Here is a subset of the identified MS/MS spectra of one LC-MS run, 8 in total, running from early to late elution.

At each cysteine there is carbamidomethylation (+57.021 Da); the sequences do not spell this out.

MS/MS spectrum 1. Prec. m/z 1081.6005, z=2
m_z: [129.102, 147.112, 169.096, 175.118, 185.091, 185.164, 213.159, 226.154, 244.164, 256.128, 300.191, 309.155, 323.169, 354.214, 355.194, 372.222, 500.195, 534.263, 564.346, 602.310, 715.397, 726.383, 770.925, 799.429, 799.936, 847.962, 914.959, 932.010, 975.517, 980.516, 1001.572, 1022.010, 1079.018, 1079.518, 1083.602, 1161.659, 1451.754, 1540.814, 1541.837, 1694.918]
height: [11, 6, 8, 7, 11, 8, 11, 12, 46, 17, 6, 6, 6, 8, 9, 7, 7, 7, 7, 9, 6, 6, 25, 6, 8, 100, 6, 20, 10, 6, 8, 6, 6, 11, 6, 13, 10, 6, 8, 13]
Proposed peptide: LVSPAPGPGPQPHLVITEQPK
Estimated probability: 99%
Calculated monoisotopic mass: 2161.1895 Da
Stretches of unproven order: L1-V2, P4-A5, P8-Q11, P12-V15, T17-E18
Interpreted peaks:
  147.11 y1 +K
  244.16 y2 +P
  372.22 y3 +Q
  602.31 y5 +TE
  715.40 y6 +I
  1161.66 y10
  770.93 y14++
  799.43 y15++ +G
  1694.92 y16 +P
  847.96 y16++
  932.01 y18++ +PA
  975.52 y19++ +S
  213.16 b2 +LV
  300.19 b3 +S
  129.10 y1-H2O
  226.15 y2-H2O
  354.21 y3-H2O
  355.19 y3-NH3
  185.16 a2
  169.10 int PA
  185.09 int SP
  256.13 int SPA
  309.16 int PGPG
  323.17 int PQP
  534.26 int PGPGPQ
  799.94 y15++ iso1

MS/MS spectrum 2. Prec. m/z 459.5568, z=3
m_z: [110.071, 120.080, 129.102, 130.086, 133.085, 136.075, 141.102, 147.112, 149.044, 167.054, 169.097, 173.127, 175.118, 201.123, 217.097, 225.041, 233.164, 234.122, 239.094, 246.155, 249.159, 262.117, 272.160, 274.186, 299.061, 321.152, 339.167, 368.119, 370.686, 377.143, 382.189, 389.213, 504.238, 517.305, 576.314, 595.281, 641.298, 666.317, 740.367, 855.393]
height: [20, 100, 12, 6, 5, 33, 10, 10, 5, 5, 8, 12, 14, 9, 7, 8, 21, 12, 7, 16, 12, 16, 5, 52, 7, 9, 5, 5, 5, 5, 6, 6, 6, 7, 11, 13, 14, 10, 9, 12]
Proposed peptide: LFNFDVHDDVR
Estimated probability: 99%
Calculated monoisotopic mass: 1375.6521 Da
Stretches of unproven order: L1-F4
Interpreted peaks:
  175.12 y1 +R
  274.19 y2 +V
  389.21 y3 +D
  504.24 y4 +D
  641.30 y5 +H
  321.15 y5++
  740.37 y6 +V
  370.69 y6++
  855.39 y7 +D
  233.16 a2
  234.12 int FN-CO
  262.12 int FN
  368.12 int HDD
  377.14 int NFD
  110.07 imm. H
  120.08 imm. F

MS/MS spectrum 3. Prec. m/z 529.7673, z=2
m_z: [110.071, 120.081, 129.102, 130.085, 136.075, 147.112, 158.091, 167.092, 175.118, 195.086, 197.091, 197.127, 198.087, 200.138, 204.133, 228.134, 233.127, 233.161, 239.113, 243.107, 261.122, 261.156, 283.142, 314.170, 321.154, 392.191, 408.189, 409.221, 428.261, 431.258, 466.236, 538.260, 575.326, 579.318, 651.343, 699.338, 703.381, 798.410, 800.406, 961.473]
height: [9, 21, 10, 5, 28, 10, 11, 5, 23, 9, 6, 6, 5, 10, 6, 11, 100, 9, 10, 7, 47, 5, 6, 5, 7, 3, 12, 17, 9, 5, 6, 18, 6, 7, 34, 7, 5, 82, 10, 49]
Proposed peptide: PYFLEAYR
Estimated probability: 99%
Calculated monoisotopic mass: 1057.5233 Da
Stretches of unproven order: A6-Y7
Interpreted peaks:
  175.12 y1 +R
  409.22 y3 +AY
  538.26 y4 +E
  651.34 y5 +L
  798.41 y6 +F
  961.47 y7 +Y
  261.12 b2 +PY
  408.19 b3 +F
  158.09 y1-NH3
  321.15 y2-NH3
  392.19 y3-NH3
  233.13 a2
  314.17 int LEA
  120.08 imm. F
  136.08 imm. Y

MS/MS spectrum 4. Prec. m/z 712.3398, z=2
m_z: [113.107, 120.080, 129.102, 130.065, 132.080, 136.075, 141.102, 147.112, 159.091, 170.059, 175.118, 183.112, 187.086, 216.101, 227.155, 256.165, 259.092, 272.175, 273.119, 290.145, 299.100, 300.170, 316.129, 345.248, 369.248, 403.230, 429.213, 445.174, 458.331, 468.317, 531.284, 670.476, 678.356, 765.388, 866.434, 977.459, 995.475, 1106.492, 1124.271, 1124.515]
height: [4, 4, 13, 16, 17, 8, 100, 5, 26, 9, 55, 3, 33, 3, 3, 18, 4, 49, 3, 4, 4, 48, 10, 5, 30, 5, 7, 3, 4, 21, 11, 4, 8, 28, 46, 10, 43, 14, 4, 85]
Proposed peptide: LWEETSFQLDR
Estimated probability: 90%
Calculated monoisotopic mass: 1422.6779 Da
Stretches of unproven order: L1-W2
Interpreted peaks:
  175.12 y1 +R
  290.15 y2 +D
  403.23 y3 +L
  531.28 y4 +Q
  678.36 y5 +F
  765.39 y6 +S
  866.43 y7 +T
  995.48 y8 +E
  1124.52 y9 +E
  300.17 b2 +LW
  429.21 b3 +E
  273.12 y2-NH3
  977.46 y8-H2O
  272.18 a2
  259.09 int EE
  316.13 int WE
  445.17 int WEE
  120.08 imm. F
  159.09 imm. W

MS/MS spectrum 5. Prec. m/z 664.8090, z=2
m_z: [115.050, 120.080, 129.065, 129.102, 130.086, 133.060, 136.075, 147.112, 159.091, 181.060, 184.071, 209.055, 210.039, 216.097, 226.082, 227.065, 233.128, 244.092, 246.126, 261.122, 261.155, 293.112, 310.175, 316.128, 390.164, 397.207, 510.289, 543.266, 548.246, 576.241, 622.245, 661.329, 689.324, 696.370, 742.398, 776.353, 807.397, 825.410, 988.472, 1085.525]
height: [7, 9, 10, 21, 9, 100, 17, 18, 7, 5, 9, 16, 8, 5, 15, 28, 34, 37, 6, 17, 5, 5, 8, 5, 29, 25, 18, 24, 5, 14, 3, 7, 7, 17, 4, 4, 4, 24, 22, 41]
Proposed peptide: DQPYEWLSYK
Estimated probability: 99%
Calculated monoisotopic mass: 1327.6085 Da
Stretches of unproven order: D1-Q2
Interpreted peaks:
  147.11 y1 +K
  310.18 y2 +Y
  397.21 y3 +S
  510.29 y4 +L
  696.37 y5 +W
  825.41 y6 +E
  988.47 y7 +Y
  1085.53 y8 +P
  543.27 y8++
  244.09 b2 +DQ
  129.10 y1-H2O
  130.09 y1-NH3
  807.40 y6-H2O
  226.08 b2-H2O
  227.07 b2-NH3
  216.10 a2
  233.13 int PY-CO
  261.12 int PY
  293.11 int YE
  316.13 int EW
  390.16 int PYE
  576.24 int PYEW
  689.32 int PYEWL
  776.35 int PYEWLS
  136.08 imm. Y
  159.09 imm. W

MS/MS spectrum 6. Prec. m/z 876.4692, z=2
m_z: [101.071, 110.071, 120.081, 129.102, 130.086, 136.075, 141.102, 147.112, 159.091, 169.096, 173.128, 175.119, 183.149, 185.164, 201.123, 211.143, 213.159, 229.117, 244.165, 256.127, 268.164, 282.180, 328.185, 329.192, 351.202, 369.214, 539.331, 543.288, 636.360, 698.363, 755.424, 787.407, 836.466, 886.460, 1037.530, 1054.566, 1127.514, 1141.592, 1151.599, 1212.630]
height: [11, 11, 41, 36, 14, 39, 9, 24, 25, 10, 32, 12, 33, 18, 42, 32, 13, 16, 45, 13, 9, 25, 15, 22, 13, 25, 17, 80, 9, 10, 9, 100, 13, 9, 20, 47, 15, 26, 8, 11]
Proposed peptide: SLEPLASPAVPFPGGQGK
Estimated probability: 90%
Calculated monoisotopic mass: 1750.9254 Da
Stretches of unproven order: S1-L2, E3-L5, P8-V10, P11-F12, P13-G17
Interpreted peaks:
  147.11 y1 +K
  543.29 y6
  787.41 y8 +PF
  1054.57 y11 +PAV
  1141.59 y12 +S
  1212.63 y13 +A
  201.12 b2 +SL
  698.36 b7
  129.10 y1-H2O
  130.09 y1-NH3
  1037.53 y11-NH3
  173.13 a2
  141.10 int PA-CO
  169.10 int PA
  183.15 int PL-CO
  211.14 int PL
  256.13 int ASP
  268.16 int PAV
  282.18 int PLA
  369.21 int PLAS
  101.07 imm. Q
  120.08 imm. F

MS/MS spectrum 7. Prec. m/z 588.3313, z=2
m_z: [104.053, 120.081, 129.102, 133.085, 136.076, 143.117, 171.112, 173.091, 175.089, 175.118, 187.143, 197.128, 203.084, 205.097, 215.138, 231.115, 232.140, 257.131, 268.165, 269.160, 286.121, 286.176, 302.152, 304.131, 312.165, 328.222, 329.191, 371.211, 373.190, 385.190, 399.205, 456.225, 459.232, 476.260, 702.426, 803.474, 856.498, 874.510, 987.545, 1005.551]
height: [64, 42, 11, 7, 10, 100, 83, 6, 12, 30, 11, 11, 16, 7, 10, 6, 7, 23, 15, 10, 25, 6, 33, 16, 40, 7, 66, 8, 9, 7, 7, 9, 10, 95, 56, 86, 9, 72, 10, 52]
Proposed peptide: AVMATLLFPGR
Estimated probability: 99%
Calculated monoisotopic mass: 1174.6533 Da
Stretches of unproven order: A1-V2
Interpreted peaks:
  175.12 y1 +R
  232.14 y2 +G
  329.19 y3 +P
  476.26 y4 +F
  702.43 y6 +LL
  803.47 y7 +T
  874.51 y8 +A
  1005.55 y9 +M
  171.11 b2 +AV
  302.15 b3 +M
  373.19 b4 +A
  312.17 y3-NH3
  459.23 y4-NH3
  856.50 y8-H2O
  987.55 y9-H2O
  456.23 b5-H2O
  143.12 a2
  173.09 int AT
  175.09 int MA-CO
  187.14 int TL-CO
  197.13 int TL-H2O
  203.08 int MA
  215.14 int TL
  231.12 int VM
  268.17 int ATL-H2O
  286.12 int MAT-H2O
  286.18 int ATL
  304.13 int MAT
  328.22 int TLL
  104.05 imm. M
  120.08 imm. F

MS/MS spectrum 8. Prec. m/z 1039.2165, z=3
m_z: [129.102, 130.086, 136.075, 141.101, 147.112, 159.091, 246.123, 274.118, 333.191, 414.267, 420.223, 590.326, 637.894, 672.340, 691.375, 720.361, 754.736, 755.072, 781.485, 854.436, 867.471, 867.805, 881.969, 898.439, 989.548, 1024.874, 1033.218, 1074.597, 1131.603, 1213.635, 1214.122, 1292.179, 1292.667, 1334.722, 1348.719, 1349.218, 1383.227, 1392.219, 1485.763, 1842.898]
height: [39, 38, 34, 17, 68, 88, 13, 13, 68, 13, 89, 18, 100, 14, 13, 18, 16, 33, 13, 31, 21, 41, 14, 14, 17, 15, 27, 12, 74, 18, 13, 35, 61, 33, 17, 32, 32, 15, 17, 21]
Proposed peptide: IWTDRPERPCKPLLTLGLDYTGISWK
Estimated probability: 90%
Calculated monoisotopic mass: 3114.6325 Da
Stretches of unproven order: I1-R5, P6-E7, R8-K11, P12-L14, T15-D19
Interpreted peaks:
  147.11 y1 +K
  333.19 y2 +W
  420.22 y3 +S
  590.33 y5 +GI
  691.38 y6 +T
  854.44 y7 +Y
  672.34 b5
  898.44 b7 +PE
  720.36 b11++
  881.97 b14++ +PLL
  1131.60 b19++
  1292.18 b22++ +YTG
  1348.72 b23++ +I
  1392.22 b24++ +S
  129.10 y1-H2O
  130.09 y1-NH3
  1213.64 y21-H2O++
  1349.22 y23-H2O++
  1383.23 b24-H2O++
  1033.22 parent-H2O+++
  246.12 int SW-CO
  274.12 int SW
  136.08 imm. Y
  159.09 imm. W

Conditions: Sample: Homo sapiens. Sample conditions: run type: fraction series; strain: HCCLM3; material: cells; health: hepatocellular carcinoma; method: Q Exactive, data-dependent LC-MS/MS. Frag. method: HCD.